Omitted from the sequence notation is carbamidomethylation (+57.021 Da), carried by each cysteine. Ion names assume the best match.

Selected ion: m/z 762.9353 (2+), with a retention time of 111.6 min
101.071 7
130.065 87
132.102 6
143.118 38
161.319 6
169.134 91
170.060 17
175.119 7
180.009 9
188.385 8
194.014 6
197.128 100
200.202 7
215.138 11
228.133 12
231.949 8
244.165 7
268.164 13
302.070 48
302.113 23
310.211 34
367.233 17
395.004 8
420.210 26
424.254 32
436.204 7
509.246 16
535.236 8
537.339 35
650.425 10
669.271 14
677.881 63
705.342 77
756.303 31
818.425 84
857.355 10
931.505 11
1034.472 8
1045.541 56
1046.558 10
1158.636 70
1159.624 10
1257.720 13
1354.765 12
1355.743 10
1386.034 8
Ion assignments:
420.210 y4
535.236 y5
705.342 y7
818.425 y8
931.505 y9
1045.541 y10
1158.636 y11
1257.720 y12
1354.765 y13
677.881 y13++
268.164 b3
367.233 b4
143.118 a2
169.134 internal PV-CO
197.128 internal PV
228.133 internal IN
310.211 internal IPV
424.254 internal PVIN
537.339 internal PVINL
650.425 internal PVINLL
Interpretation: GIPVINLLGIDSGEK, 0.99
Elemental formula: C68H117N17O22
Matched intensity: 67%
Bonds covered: 9 of 14
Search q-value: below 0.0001
Measured neutral mass: 1523.856 Da

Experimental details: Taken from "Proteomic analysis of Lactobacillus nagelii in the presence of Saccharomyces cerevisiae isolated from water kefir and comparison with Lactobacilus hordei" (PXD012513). The sample: organism: Liquorilactobacillus hordei; strain: TMW 1.1822; material: whole culture cells; treatment: none (single culture); time: 10 hour; medium: water kefir medium. Proteins were subjected to digestion with trypsin. Instrument: Q Exactive HF; fragmentation: HCD.